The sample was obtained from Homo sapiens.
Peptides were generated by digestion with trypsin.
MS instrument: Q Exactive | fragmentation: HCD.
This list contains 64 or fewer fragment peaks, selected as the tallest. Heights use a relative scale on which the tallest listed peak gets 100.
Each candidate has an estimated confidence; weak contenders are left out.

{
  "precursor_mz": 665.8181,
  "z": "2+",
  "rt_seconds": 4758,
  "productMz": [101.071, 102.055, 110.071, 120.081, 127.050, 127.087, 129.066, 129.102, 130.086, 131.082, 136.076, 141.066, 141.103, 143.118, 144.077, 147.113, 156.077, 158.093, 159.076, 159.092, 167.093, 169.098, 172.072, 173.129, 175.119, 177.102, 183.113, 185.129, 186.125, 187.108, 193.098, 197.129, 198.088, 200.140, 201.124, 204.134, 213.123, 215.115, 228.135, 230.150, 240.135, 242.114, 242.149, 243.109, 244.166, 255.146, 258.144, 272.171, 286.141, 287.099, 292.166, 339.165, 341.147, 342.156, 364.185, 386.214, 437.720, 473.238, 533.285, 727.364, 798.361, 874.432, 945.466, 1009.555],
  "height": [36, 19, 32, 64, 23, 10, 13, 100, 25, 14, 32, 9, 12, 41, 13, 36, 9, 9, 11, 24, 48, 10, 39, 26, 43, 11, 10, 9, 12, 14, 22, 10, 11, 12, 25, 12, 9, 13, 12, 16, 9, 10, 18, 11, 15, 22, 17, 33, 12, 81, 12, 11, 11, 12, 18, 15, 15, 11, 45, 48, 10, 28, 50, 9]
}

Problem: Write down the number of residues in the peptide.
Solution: 11 residues long.

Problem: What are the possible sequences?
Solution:
  GNDVAFH[+57.0215]FNPR - very likely

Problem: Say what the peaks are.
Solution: imm. H = 110.071, imm. F = 120.081, a2 = 144.077, y1-NH3 = 158.093, b2 = 172.072, y1 = 175.119, y2-NH3 = 255.146, y2 = 272.171, internal-DVA = 286.141, b3 = 287.099, internal-FH[+57.0215] = 342.156, y5++ = 364.185, y3 = 386.214, y6++ = 437.720, y7++ = 473.238, y4 = 533.285, y5 = 727.364, b7 = 798.361, y6 = 874.432, y7 = 945.466